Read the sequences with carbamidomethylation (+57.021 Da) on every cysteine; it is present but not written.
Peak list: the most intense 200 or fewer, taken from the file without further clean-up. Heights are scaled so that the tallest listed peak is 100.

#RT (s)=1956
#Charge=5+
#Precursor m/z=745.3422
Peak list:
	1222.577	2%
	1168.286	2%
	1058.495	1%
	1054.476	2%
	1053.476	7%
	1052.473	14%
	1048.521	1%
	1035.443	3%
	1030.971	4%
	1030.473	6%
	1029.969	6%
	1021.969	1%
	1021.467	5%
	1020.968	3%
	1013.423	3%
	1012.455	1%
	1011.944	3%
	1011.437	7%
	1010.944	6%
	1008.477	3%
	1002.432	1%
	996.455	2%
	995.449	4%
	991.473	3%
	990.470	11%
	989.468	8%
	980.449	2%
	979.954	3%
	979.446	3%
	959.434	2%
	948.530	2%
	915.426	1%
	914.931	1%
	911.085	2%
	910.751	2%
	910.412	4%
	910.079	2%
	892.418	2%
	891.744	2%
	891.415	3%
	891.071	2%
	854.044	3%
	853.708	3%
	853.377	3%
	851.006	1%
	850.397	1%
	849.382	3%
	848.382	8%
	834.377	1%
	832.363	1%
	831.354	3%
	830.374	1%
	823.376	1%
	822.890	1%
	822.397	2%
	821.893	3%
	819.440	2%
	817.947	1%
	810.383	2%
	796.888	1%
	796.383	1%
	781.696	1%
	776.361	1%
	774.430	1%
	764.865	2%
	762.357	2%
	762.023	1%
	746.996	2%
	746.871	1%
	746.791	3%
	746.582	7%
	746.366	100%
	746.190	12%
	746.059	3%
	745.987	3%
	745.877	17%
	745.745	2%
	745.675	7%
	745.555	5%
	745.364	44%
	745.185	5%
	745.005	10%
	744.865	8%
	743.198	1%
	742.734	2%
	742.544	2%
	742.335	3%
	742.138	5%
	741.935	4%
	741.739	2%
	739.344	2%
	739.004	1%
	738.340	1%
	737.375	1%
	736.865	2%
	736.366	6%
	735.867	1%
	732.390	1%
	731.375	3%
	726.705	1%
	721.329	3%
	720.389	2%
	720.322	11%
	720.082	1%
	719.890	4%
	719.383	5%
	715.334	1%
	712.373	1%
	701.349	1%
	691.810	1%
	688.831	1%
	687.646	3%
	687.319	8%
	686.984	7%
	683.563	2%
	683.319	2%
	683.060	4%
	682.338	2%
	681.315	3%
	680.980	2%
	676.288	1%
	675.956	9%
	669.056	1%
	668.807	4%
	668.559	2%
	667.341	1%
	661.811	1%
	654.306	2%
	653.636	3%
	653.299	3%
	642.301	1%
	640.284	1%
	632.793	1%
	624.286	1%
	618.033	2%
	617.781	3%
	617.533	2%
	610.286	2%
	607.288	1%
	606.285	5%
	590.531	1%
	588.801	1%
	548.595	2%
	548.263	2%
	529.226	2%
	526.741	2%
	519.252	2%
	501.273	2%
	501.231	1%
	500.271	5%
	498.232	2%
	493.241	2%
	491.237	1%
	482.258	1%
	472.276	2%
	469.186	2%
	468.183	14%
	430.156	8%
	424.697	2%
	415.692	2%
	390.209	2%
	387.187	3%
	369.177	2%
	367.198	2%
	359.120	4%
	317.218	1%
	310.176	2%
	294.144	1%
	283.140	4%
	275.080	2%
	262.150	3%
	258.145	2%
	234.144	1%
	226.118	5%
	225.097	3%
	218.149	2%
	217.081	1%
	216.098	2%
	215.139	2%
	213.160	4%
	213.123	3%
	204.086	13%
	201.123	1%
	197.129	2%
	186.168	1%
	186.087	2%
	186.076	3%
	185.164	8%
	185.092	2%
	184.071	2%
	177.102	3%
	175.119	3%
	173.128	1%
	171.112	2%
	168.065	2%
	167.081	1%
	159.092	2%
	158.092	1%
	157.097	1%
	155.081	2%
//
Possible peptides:
  HSQDPGTHVVSHFVNWETPQGCGLGFQNSEQSR, high
Mods: only the fixed ones | Chemical formula: C159H232N50O53S | Calculated mass: 3721.6717 Da | Mass error: +0.8 ppm | Intensity explained: 33% | Backbone bonds with an ion: 23 of 32
What each peak is: b(4) = 468.183, y(9) = 1052.473, y(6) = 720.322, y(7) = 848.382, b(18)³⁺ iso1 = 687.319, b(18)³⁺ = 686.984, y(9) iso1 = 1053.476, b(18)²⁺ iso1 = 1030.473, b(18)²⁺ = 1029.969, y(5) = 606.285, internal PQ = 226.118, parent-NH3⁵⁺ iso1 = 742.138, b(18)-NH3²⁺ = 1021.467, b(25)³⁺ iso1 = 910.412, b(18)²⁺ iso2 = 1030.971, parent-NH3⁵⁺ = 741.935, internal PQG = 283.140, y(8) = 995.449, b(18)-H2O²⁺ = 1020.968, b(23)³⁺ iso1 = 853.708, y(7)-NH3 = 831.354, parent-NH3⁵⁺ iso2 = 742.335, b(23)³⁺ iso2 = 854.044, y(7) iso1 = 849.382, b(17)²⁺ = 979.446, y(9)-NH3 = 1035.443, y(2) = 262.150, b(17)³⁺ = 653.299, b(2) = 225.097, b(23)³⁺ = 853.377, b(17)²⁺ iso1 = 979.954, y(6) iso1 = 721.329, y(1) = 175.119, b(17)³⁺ iso1 = 653.636, b(15)²⁺ = 821.893, b(14)²⁺ = 764.865, y(3) = 390.209, b(25)³⁺ iso2 = 910.751, y(4) = 519.252, b(25)³⁺ iso3 = 911.085, parent-H2O⁵⁺ = 741.739, y(8)²⁺ = 498.232, y(9)²⁺ = 526.741, b(4) iso1 = 469.186, b(25)³⁺ = 910.079, b(15)²⁺ iso1 = 822.397, y(9) iso2 = 1054.476, b(20)³⁺ iso1 = 762.357, internal PG = 155.081, Imm-W = 159.092, internal GL = 171.112, internal QG = 186.087, b(24)³⁺ = 891.071, y(7)²⁺ = 424.697, y(11) = 1222.577, b(16)³⁺ = 610.286, internal SQ = 216.098, b(15)³⁺ = 548.263, b(9) = 959.434, b(17)²⁺ iso2 = 980.449, y(8) iso1 = 996.455, b(15)³⁺ iso1 = 548.595, y(7)-H2O²⁺ = 415.692, internal GCG = 275.080, b(20)³⁺ = 762.023, b(18)-NH3²⁺ iso1 = 1021.969, y(7)-NH3 iso1 = 832.363, b(16)²⁺ iso1 = 915.426, b(12)-H2O²⁺ = 632.793, y(5) iso1 = 607.288, y(12)²⁺ = 691.810, y(7)-H2O = 830.374, b(16)²⁺ = 914.931, b(10) = 1058.495, b(22)³⁺ = 834.377, internal SE = 217.081, b(13)²⁺ = 715.334, y(1)-NH3 = 158.092

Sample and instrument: Protease for the digest: trypsin. Method used for fragmentation: HCD.